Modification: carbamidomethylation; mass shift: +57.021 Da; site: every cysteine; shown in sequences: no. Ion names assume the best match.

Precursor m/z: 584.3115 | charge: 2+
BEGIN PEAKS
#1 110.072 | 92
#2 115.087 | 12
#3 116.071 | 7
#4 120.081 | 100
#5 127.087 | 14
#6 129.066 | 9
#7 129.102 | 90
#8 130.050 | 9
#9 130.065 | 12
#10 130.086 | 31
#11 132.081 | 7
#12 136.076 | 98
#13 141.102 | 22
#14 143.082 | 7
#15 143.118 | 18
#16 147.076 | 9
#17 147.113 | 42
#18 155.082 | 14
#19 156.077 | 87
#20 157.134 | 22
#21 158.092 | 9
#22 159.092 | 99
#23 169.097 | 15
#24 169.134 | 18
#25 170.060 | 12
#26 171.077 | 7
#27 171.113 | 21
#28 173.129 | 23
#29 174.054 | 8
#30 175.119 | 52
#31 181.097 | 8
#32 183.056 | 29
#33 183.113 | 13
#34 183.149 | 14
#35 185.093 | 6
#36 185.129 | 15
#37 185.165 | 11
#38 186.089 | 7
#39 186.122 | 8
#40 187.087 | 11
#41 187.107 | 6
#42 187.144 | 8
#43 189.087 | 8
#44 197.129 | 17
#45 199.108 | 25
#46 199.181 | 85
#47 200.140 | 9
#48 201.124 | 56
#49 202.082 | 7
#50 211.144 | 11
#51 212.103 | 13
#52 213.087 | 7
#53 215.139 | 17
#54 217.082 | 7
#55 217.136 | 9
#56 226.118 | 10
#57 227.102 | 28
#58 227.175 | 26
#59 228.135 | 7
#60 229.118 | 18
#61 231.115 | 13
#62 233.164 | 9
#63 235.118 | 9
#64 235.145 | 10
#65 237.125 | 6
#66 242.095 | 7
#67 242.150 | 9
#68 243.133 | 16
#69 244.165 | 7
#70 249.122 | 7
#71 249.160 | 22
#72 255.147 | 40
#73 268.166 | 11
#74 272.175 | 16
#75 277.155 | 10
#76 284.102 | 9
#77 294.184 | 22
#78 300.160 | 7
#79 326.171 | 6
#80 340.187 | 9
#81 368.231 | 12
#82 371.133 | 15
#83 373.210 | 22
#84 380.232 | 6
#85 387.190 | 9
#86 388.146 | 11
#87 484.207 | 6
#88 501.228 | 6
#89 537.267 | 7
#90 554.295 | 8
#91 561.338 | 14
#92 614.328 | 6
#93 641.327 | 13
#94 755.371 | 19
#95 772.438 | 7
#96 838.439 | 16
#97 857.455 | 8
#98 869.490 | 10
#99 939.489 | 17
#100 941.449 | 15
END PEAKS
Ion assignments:
  156.077 y_1 +H
  255.147 y_2 +V
  368.231 y_3 +L
  554.295 y_5 +GE
  641.327 y_6 +S
  755.371 y_7 +N
  941.449 y_8 +W
  227.175 b_2 +IL
  614.328 b_5 +WNS
  199.181 a_2
  387.190 int. SGEL
  388.146 int. NSGE
  110.072 H immonium
  159.092 W immonium
Best hit: ILWNSGELVH, probability 90%
Modified residues: none
Share of listed intensity explained: 27%
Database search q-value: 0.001
Specificity: one end was not made by the enzyme
Residues the ladder does not order: G6-E7

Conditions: The study covers Spodoptera frugiperda and Trichoplusia ni. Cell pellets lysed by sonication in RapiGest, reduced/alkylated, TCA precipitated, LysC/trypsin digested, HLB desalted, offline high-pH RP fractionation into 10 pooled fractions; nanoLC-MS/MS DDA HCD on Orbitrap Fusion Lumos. Conditions of this sample: strain: Sf21; material: cells; extract: tryptic peptides, high pH reversed-phase prefractionated; method: MaxQuant Andromeda peak list, HCD FTMS. Enzyme: trypsin. Fragments with a clear isotope pattern were recalculated as singly charged ions.